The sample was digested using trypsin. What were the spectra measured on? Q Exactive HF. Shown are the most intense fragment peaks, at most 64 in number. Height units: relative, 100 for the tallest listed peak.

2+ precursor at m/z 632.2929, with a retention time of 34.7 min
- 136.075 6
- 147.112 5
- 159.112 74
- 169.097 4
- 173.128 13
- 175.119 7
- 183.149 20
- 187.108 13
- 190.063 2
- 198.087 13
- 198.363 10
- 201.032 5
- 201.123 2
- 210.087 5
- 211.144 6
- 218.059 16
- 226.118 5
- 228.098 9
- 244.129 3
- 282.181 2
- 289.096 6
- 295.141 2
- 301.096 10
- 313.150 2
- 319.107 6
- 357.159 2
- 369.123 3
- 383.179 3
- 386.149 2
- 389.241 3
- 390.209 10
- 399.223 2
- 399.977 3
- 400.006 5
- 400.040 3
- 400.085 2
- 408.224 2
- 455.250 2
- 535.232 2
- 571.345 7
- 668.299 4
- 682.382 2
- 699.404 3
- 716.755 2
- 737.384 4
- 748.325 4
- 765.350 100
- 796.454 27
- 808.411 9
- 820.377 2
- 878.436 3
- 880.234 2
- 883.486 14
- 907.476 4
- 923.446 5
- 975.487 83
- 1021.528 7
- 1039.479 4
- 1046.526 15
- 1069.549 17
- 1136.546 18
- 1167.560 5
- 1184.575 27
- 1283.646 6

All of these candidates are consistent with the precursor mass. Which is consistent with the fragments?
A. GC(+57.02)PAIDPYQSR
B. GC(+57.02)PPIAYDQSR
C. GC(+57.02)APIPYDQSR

Answer: C, GC(+57.02)APIPYDQSR. Matched b and y fragment ions: 8 for A, 5 for B and 11 for C.

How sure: 99%
Fragment annotation:
  136.075 imm. Y
  175.119 y1+
  190.063 a2+
  218.059 b2+
  282.181 int. API
  289.096 b3+
  383.179 y6++
  386.149 b4+
  390.209 y3+
  668.299 y5+
  748.325 y6-NH3+
  765.350 y6+
  878.436 y7+
  975.487 y8+
  1046.526 y9+